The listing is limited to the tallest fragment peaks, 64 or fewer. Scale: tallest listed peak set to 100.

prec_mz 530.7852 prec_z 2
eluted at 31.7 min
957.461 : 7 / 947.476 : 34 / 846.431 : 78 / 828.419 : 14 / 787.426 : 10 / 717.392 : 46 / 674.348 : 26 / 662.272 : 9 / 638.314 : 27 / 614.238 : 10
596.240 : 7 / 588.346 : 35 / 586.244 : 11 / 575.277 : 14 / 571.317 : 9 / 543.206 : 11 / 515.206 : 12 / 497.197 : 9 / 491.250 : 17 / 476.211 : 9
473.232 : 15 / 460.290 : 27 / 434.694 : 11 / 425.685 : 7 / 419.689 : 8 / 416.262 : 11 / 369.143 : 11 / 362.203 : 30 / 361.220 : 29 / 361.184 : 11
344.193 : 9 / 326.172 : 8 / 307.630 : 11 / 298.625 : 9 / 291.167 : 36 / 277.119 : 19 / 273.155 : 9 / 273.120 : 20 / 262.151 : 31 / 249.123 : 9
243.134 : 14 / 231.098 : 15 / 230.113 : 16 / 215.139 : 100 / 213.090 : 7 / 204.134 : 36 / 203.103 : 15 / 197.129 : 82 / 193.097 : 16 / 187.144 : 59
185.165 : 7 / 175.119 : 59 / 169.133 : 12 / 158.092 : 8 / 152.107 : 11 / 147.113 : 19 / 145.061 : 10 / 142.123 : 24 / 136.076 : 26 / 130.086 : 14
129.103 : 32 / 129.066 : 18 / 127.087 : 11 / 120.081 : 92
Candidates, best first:
1) LTEEQVVSR (0.99)
Modified residues: none | Elemental formula: C44H77N13O17 | Precursor error: -0.2 ppm | Intensity explained: 47% | Bonds covered: 8 of 8 | Measured neutral mass: 1059.556 Da
Fragment annotation:
957.461 : 7 [none] / 947.476 : 34 [y8] / 846.431 : 78 [y7] / 828.419 : 14 [y7-18] / 787.426 : 10 [none] / 717.392 : 46 [y6] / 674.348 : 26 [none] / 662.272 : 9 [none] / 638.314 : 27 [none] / 614.238 : 10 [none]
596.240 : 7 [none] / 588.346 : 35 [y5] / 586.244 : 11 [none] / 575.277 : 14 [none] / 571.317 : 9 [y5-17] / 543.206 : 11 [none] / 515.206 : 12 [none] / 497.197 : 9 [none] / 491.250 : 17 [none] / 476.211 : 9 [none]
473.232 : 15 [b4] / 460.290 : 27 [y4] / 434.694 : 11 [none] / 425.685 : 7 [none] / 419.689 : 8 [none] / 416.262 : 11 [none] / 369.143 : 11 [none] / 362.203 : 30 [none] / 361.220 : 29 [y3] / 361.184 : 11 [none]
344.193 : 9 [y3-17] / 326.172 : 8 [b3-18] / 307.630 : 11 [none] / 298.625 : 9 [none] / 291.167 : 36 [none] / 277.119 : 19 [none] / 273.155 : 9 [none] / 273.120 : 20 [none] / 262.151 : 31 [y2] / 249.123 : 9 [none]
243.134 : 14 [none] / 231.098 : 15 [internal-TE] / 230.113 : 16 [none] / 215.139 : 100 [b2] / 213.090 : 7 [none] / 204.134 : 36 [none] / 203.103 : 15 [internal-TE-28] / 197.129 : 82 [b2-18] / 193.097 : 16 [none] / 187.144 : 59 [a2]
185.165 : 7 [none] / 175.119 : 59 [y1] / 169.133 : 12 [none] / 158.092 : 8 [y1-17] / 152.107 : 11 [none] / 147.113 : 19 [none] / 145.061 : 10 [none] / 142.123 : 24 [none] / 136.076 : 26 [none] / 130.086 : 14 [none]
129.103 : 32 [none] / 129.066 : 18 [none] / 127.087 : 11 [none] / 120.081 : 92 [none]

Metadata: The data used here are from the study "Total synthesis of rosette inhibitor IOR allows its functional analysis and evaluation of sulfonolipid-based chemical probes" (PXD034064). Digest: trypsin.